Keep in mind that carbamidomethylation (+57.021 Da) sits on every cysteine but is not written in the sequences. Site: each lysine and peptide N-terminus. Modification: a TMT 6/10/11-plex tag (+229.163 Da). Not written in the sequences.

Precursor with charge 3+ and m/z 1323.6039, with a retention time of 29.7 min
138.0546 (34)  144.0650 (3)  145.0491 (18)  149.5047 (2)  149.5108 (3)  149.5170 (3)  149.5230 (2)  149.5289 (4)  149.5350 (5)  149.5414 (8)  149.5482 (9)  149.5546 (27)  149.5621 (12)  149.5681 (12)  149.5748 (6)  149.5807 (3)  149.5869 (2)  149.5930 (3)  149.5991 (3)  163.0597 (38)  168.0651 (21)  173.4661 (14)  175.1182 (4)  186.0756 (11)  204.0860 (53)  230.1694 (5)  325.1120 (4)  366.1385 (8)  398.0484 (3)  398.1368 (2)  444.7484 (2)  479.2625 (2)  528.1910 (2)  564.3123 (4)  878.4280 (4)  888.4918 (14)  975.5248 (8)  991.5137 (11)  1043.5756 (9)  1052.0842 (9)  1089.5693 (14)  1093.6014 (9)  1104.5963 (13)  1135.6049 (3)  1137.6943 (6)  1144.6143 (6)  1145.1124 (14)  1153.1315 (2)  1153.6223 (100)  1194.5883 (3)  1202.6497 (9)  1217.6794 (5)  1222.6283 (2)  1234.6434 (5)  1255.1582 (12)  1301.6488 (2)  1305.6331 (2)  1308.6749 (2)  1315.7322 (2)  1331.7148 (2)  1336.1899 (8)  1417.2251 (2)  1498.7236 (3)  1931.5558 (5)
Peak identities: 1153.6223 [Y1^2], 204.0860 [HexNAc], 138.0546 [HexNAc fragment], 168.0651 [HexNAc-2H2O], 888.4918 [y7], 1089.5693 [y9], 1255.1582 [Y2^2], 186.0756 [HexNAc-H2O], 1052.0842 [Y0^2], 1202.6497 [y10], 366.1385 [HexHexNAc], 1336.1899 [Y3^2], 975.5248 [y8], 230.1694 [whole tag], 564.3123 [y4], 175.1182 [y1], 144.0650 [HexNAc fragment], 1417.2251 [Y4^2], 1315.7322 [y11], 528.1910 [Hex2HexNAc], 444.7484 [y7^2], 479.2625 [y8-H2O^2]
Proposed sequence: N[Glycan:HexNAc2Hex9]TTELILNSPNIEIFR as its M+1 isotope, probability 90%
Calculated mass: 3966.7916 Da
Share of listed intensity explained: 53%
Backbone bonds with an ion: 7 of 15
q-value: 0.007
Measured neutral mass: 3967.790 Da (M+1 peak)
Residues whose order the peaks leave open: N1-L5, P10-I12, E13-F15

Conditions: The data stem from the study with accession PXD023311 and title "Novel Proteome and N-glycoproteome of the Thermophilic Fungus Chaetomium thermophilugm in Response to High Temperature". Source organism: Thermochaetoides thermophila. Sample conditions: strain: CGMCC 3.17990; material: mycelium; medium: CCM medium; time: 3 days growth; temperature: 30, 50 and 55 °C mixed in one TMT set; fraction: 9. Enzyme: trypsin. Instrument used: Q Exactive Plus. Fragmentation used: HCD.